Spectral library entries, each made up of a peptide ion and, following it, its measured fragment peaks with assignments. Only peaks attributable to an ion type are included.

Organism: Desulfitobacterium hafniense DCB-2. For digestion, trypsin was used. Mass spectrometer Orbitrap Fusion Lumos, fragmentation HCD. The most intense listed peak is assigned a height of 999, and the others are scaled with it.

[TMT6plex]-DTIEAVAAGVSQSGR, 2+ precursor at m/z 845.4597
158.0937	302 <y1-NH3>
175.1204	656 <y1>
230.1721	999 <intact tag>
302.1484	147 <y3-NH3>
345.2005	400 <b1>
418.2539	205 <a2>
559.3344	204 <b3>
688.3781	442 <b4>
759.4152	483 <b5>
832.4327	172 <y9>
833.4352	175 <y9 isotope>
858.4844	231 <b6>
929.5213	152 <b7>
930.5250	164 <b7 isotope>
1002.5408	231 <y11>
1131.5835	160 <y12>
Certainty: 99%

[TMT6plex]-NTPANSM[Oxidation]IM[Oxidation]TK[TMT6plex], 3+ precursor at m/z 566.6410
184.0728	109 <int NS-H2O>
202.0835	54 <int NS>
230.1620	49 <y2-H2O++>
230.1717	511 <intact tag>
235.0763	107 <int SM[Oxidation]>
283.1421	70 <int PAN>
344.2159	271 <b1>
376.2788	584 <y1>
417.2694	200 <a2>
427.2538	98 <b2-H2O>
445.2646	999 <b2>
459.3167	157 <y2-H2O>
477.3275	972 <y2>
524.3097	148 <b3-H2O>
560.3652	987 <y3-CH4SO>
585.3608	206 <a4>
606.3533	70 <y3-H2O>
613.3558	796 <b4>
624.3640	383 <y3>
673.4500	456 <y4-CH4SO>
699.4045	137 <a5>
727.3996	642 <b5>
737.4489	150 <y4>
786.4368	143 <a6>
796.4213	377 <b6-H2O>
814.4323	417 <b6>
897.4700	112 <b7-CH4SO>
961.4689	148 <b7>
Certainty: 99%

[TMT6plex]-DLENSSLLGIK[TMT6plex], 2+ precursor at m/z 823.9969
230.1721	999 <intact tag>
345.2003	411 <b1>
376.2792	676 <y1>
458.2855	180 <b2>
489.3644	93 <y2>
546.3863	353 <y3>
559.3345	183 <a3>
587.3293	200 <b3>
659.4712	153 <y4>
701.3737	163 <b4>
760.4083	82 <a5>
772.5563	73 <y5>
788.4052	128 <b5>
847.4432	85 <a6>
857.4281	157 <b6-H2O>
875.4386	265 <b6>
946.6216	74 <y7>
960.5275	139 <a7>
970.5120	127 <b7-H2O>
988.5232	300 <b7>
1060.6654	95 <y8>
1101.6068	166 <b8>
1158.6294	214 <b9>
1271.7133	86 <b10>
Certainty: 99%

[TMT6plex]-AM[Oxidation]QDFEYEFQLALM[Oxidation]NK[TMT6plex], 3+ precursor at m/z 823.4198
101.0717	34 <immonium Q>
102.0557	53 <immonium E>
120.0816	630 <immonium F>
136.0766	625 <immonium Y>
157.1346	49 <int LA-CO>
185.1299	53 <int LA>
230.1718	518 <intact tag>
249.1249	51 <int FE-CO>
259.1096	96 <int FE-H2O>
265.1198	73 <int EY-CO>
276.1363	170 <int FQ>
277.1200	81 <int FE>
293.1155	210 <int EY>
301.2096	97 <b1>
313.1897	38 <int QLA>
319.1826	43 <y3++>
376.2787	298 <y1>
384.2473	54 <b2-CH4SO>
448.2468	84 <b2>
473.2959	65 <y2-NH3>
490.3228	478 <y2>
512.3075	35 <b3-CH4SO>
573.3604	413 <y3-CH4SO>
576.3060	90 <b3>
627.3346	263 <b4-CH4SO>
637.3593	154 <y3>
686.4459	366 <y4-CH4SO>
691.3336	354 <b4>
750.4446	104 <y4>
757.4826	384 <y5-CH4SO>
774.4050	100 <b5-CH4SO>
821.4820	125 <y5>
838.4029	273 <b5>
870.5674	149 <y6-CH4SO>
903.4477	350 <b6-CH4SO>
939.4498	79 <a6>
967.4460	999 <b6>
1066.5125	137 <b7-CH4SO>
1102.5161	43 <a7>
1130.5103	207 <b7>
1195.5552	256 <b8-CH4SO>
1231.5559	65 <a8>
1259.5525	384 <b8>
1342.6218	56 <b9-CH4SO>
1406.6207	64 <b9>
Certainty: 99%

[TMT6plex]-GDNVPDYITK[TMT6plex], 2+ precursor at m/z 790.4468
136.0767	72 <immonium Y>
185.0934	40 <int PD-CO>
213.0885	228 <int PD>
230.1718	795 <intact tag>
259.1987	44 <a1>
287.1937	81 <b1>
376.1531	245 <int PDY>
376.2787	327 <y1>
402.2220	697 <b2>
477.3273	359 <y2>
488.2707	313 <a3>
489.2383	32 <int PDYI>
499.2389	48 <b3-NH3>
516.2657	999 <b3>
587.3397	689 <a4>
590.4123	108 <y3>
615.3347	375 <b4>
753.4761	309 <y4>
810.3885	44 <b6-NH3>
827.4156	433 <b6>
868.5040	45 <y5>
947.5455	38 <y6-H2O>
962.4841	62 <a7>
965.5569	380 <y6>
990.4797	127 <b7>
1064.6279	24 <y7>
1075.5709	25 <a8>
1103.5635	59 <b8>
1178.6680	35 <y8>
Certainty: 99%